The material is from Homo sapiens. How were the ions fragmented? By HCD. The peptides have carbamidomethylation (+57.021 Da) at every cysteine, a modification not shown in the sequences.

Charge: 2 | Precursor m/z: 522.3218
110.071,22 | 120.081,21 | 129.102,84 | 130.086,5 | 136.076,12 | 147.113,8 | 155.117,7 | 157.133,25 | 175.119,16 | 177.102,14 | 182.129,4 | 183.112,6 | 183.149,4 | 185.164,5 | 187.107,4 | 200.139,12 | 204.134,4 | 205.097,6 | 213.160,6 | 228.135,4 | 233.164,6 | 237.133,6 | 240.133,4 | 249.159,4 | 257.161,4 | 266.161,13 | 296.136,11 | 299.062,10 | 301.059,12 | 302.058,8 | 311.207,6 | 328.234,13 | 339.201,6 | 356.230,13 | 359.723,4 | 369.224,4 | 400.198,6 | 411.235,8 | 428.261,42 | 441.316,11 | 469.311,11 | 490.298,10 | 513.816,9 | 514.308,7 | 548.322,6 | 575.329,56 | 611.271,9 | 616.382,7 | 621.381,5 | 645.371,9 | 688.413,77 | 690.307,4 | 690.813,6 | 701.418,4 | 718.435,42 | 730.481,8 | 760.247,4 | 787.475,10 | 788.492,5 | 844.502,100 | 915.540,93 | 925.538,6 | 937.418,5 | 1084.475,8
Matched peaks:
* 120.081 = F immonium
* 175.119 = y(1)
* 182.129 = b(2)-H2O
* 183.112 = b(2)-NH3
* 185.164 = internal-VI-CO
* 200.139 = b(2)
* 213.160 = internal-VI
* 228.135 = internal-AGV
* 240.133 = b(3)-NH3
* 257.161 = b(3)
* 328.234 = a(4)
* 339.201 = b(4)-NH3
* 356.230 = b(4)
* 411.235 = y(4)-NH3
* 428.261 = y(4)
* 441.316 = a(5)
* 469.311 = b(5)
* 575.329 = y(5)
* 616.382 = b(6)
* 688.413 = y(6)
* 787.475 = y(7)
* 844.502 = y(8)
* 915.540 = y(9)
ID: KAGVIFPVGR [99%]
Modifications: none
Calculated mass: 1042.6287 Da
Species: Homo sapiens
Observed mass: 1042.629 Da
Order not fixed by the main ion series: P7-G9